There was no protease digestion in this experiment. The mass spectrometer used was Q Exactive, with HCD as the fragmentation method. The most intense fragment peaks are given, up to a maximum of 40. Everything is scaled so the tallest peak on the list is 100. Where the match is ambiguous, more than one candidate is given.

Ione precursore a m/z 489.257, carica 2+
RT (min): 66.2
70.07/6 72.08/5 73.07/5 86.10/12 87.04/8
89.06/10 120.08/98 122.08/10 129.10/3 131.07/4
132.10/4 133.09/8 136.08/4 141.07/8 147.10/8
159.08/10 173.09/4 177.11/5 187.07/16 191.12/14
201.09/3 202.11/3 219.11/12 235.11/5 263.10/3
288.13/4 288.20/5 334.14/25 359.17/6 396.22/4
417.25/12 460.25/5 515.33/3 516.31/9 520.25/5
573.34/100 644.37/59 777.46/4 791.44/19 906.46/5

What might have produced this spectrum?
ADFAGVERL, 99%

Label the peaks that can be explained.
| m/z | ion |
|---|---|
| 72.08 | imm(V) |
| 86.10 | imm(L/I) |
| 120.08 | imm(F) |
| 132.10 | y1+ |
| 159.08 | a2+ |
| 187.07 | b2+ |
| 191.12 | internal FA-CO |
| 219.11 | internal FA |
| 235.11 | internal DF-CO |
| 263.10 | internal DF |
| 288.20 | y2+ |
| 334.14 | b3+ |
| 396.22 | y7++ |
| 417.25 | y3+ |
| 516.31 | y4+ |
| 573.34 | y5+ |
| 644.37 | y6+ |
| 791.44 | y7+ |
| 906.46 | y8+ |

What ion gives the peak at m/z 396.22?
At m/z 396.22 the ion is y7++, which denotes the last 7 residues (FAGVERL), charge 2+.

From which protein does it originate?
T-complex protein 1 subunit beta (CCT2, P78371), residues 315 to 323.

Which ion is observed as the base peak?
m/z 573.34 is assigned as y5+, that is, the last 5 residues (GVERL), charge 1+.

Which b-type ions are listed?
b2 and b3.